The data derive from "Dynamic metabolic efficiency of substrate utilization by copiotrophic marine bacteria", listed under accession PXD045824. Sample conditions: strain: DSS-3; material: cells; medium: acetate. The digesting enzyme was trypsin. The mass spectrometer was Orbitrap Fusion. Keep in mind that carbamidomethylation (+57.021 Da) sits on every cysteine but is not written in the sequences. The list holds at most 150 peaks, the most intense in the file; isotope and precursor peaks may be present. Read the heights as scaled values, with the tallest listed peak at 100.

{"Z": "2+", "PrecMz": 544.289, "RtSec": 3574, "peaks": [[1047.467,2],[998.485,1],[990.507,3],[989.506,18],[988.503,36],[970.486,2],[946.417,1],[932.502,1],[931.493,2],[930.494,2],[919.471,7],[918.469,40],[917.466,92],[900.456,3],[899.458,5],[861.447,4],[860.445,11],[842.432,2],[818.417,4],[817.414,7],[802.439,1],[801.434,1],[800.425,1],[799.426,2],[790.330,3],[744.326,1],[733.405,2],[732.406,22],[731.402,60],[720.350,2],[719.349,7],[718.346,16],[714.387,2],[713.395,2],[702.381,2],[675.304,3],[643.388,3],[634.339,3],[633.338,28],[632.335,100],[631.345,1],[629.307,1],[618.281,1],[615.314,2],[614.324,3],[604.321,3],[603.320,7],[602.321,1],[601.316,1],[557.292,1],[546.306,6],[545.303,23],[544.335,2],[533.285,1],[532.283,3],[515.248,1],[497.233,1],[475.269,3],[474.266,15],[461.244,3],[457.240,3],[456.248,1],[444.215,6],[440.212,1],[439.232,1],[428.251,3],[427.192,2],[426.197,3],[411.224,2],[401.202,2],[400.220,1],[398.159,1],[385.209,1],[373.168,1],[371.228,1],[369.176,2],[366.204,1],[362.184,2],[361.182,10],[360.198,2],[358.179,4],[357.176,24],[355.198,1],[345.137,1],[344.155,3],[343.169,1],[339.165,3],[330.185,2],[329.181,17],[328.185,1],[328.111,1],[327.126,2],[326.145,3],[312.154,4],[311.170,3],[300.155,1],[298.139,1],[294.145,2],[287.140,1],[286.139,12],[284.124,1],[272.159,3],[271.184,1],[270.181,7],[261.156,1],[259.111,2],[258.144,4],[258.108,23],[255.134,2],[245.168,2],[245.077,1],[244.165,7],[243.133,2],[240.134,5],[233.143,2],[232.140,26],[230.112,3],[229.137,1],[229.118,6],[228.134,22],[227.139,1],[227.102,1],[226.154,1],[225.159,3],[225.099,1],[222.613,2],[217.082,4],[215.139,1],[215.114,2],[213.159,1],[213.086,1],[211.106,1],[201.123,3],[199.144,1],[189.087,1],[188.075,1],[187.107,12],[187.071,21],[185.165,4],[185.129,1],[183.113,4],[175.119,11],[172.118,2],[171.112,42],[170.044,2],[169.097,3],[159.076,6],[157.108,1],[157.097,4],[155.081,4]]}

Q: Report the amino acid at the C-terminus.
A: The residue is arginine (R).

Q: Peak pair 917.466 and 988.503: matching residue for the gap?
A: A difference of 71.037 is observed; it matches alanine (A), residue mass 71.037.

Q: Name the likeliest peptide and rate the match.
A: VAGEVSALEGR (confidence 99%)

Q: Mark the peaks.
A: 632.335 [y6] | 917.466 [y9] | 731.402 [y7] | 171.112 [b2] | 918.469 [y9 M+1] | 988.503 [y10] | 633.338 [y6 M+1] | 232.140 [y2] | 357.176 [b4] | 258.108 [internal AGE] | 228.134 [b3] | 732.406 [y7 M+1] | 187.071 [internal GE] | 989.506 [y10 M+1] | 329.181 [a4] | 474.266 [y4] | 187.107 [internal VS] | 286.139 [internal GEV] | 860.445 [y8] | 175.119 [y1] | 361.182 [y3] | 919.471 [y9 M+2] | 229.118 [internal EV] | 159.076 [internal SA] | 899.458 [y9-H2O] | 240.134 [internal VSA-H2O] | 861.447 [y8 M+1] | 258.144 [internal VSA] | 358.179 [b4 M+1] | 634.339 [y6 M+2] | 990.507 [y10 M+2] | 475.269 [y4 M+1] | 201.123 [internal EV-CO] | 457.240 [y4-NH3] | 428.251 [a5] | 272.159 [internal SAL] | 900.456 [y9-H2O M+1] | 339.165 [b4-H2O] | 344.155 [y3-NH3] | 169.097 [internal VS-H2O] | 330.185 [a4 M+1] | 172.118 [b2 M+1] | 733.405 [y7 M+2] | 713.395 [y7-H2O] | 401.202 [internal SALE] | 615.314 [y6-NH3] | 243.133 [internal LE] | 259.111 [internal AGE M+1] | 215.114 [y2-NH3] | 233.143 [y2 M+1] | 362.184 [y3 M+1] | 970.486 [y10-H2O] | 842.432 [y8-H2O] | 229.137 [b3 M+1] | 287.140 [internal GEV M+1] | 185.129 [internal AL] | 188.075 [internal GE M+1] | 343.169 [y3-H2O] | 456.248 [b5] | 211.106 [internal EV-H2O] | 300.155 [internal LEG] | 366.204 [y7++] | 215.139 [internal LE-CO] | 373.168 [internal GEVS] | 371.228 [internal VSAL] | 157.108 [y1-H2O]

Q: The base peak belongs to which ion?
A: m/z 632.335 is y6: the last 6 residues (SALEGR), charge 1+.

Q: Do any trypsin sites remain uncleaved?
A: Zero missed sites.